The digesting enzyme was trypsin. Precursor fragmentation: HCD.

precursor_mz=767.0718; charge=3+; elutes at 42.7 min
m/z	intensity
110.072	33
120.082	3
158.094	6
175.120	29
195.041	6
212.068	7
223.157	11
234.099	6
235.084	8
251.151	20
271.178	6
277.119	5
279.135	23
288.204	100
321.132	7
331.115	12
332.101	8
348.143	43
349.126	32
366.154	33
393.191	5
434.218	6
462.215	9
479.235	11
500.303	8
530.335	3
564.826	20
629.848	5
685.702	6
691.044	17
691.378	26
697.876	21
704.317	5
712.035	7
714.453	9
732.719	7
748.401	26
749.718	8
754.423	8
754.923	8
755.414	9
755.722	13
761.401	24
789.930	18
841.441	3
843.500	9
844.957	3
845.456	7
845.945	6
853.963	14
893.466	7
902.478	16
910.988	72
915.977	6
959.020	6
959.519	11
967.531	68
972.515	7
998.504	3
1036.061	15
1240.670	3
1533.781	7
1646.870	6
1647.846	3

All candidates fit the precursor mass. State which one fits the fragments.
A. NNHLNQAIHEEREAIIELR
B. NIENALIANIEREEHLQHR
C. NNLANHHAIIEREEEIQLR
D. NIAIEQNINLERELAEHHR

Answer A: NNHLNQAIHEEREAIIELR. Looking at matched b and y ions, we get 16 for A, 1 for B, 3 for C and 1 for D.

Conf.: 99%
Peak assignments: y1 (175.12) | y2 (288.20) | y4 (530.34) | y6 (714.45) | y7 (843.50) | y8(2+) (500.30) | y9(2+) (564.83) | y11(2+) (697.88) | y12(2+) (754.42) | y13(2+) (789.93) | y14(2+) (853.96) | y15(2+) (910.99) | y16(2+) (967.53) | y17(2+) (1036.06) | y17(3+) (691.04) | b3 (366.15) | b4 (479.24) | y1-NH3 (158.09) | y2-NH3 (271.18) | y10-NH3 (1240.67) | y14-H2O(2+) (844.96) | y14-NH3(2+) (845.46) | y15-NH3(2+) (902.48) | y16-NH3(2+) (959.02) | b2-NH3 (212.07) | b3-H2O (348.14) | b3-NH3 (349.13) | b4-NH3 (462.22) | b6-NH3 (704.32) | prec-NH3(3+) (761.40) | internal HL-CO (223.16) | internal HL (251.15) | immonium H (110.07) | y17(3+)+i (691.38) | y12(2+)+i (754.92) | y16-NH3(2+)+i (959.52)